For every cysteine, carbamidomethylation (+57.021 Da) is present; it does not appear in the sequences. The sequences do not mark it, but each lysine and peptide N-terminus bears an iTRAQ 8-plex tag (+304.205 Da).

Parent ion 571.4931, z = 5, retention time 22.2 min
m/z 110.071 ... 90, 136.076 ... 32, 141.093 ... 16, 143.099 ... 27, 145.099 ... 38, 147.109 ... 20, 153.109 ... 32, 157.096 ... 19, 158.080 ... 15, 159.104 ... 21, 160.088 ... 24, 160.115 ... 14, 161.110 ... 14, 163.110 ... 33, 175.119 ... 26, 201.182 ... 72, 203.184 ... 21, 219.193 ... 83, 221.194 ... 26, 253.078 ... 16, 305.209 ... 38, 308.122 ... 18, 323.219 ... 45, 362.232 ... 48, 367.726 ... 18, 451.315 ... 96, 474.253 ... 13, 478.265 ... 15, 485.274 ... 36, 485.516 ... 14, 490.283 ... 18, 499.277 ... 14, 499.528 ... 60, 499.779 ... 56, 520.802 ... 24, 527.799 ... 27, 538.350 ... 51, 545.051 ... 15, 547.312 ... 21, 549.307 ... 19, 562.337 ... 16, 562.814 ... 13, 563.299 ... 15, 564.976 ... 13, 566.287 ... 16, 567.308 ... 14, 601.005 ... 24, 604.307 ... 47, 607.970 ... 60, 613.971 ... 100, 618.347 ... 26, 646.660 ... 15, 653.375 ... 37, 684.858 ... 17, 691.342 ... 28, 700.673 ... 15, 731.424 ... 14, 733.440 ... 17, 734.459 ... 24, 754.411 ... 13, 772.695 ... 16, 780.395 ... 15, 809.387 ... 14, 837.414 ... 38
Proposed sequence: GQQIHSHDYREPSPYTDSK
ID confidence: high, 99%
Chemical formula: C110[13C]14H189N35[15N]2O40 | Error: -0.4 ppm | Matched intensity: 35% | Bonds covered: 11 of 18 | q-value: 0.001 | From protein: Flavin-containing monooxygenase (C7M84_019805, A0A3R7NN17) | Position in protein: 174-192 | Taxon: Penaeus vannamei | Observed mass: 2852.429 Da | Stretches of unproven order: H5-S6, H7-D8, Y9-S13, P14-Y15
Fragment ions: 451.315 is y1 +K; 538.350 is y2 +S; 653.375 is y3 +D; 754.411 is y4 +T; 362.232 is b1 +G; 490.283 is b2 +Q; 618.347 is b3 +Q; 731.424 is b4 +I; 478.265 is b6 2+ +HS; 604.307 is b8 2+ +HD; 613.971 is b13 3+; 700.673 is b15 3+ +PY; 772.695 is b17 3+ +TD; 110.071 is imm. H; 136.076 is imm. Y; 305.209 is cleaved tag

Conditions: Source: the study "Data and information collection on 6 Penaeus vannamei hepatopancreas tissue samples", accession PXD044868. The sample originates from Penaeus vannamei. Sample details: material: hepatopancreas; treatment: white spot syndrome virus infection; time: 12 h post infection. Protease used: trypsin. MS used: Q Exactive HF.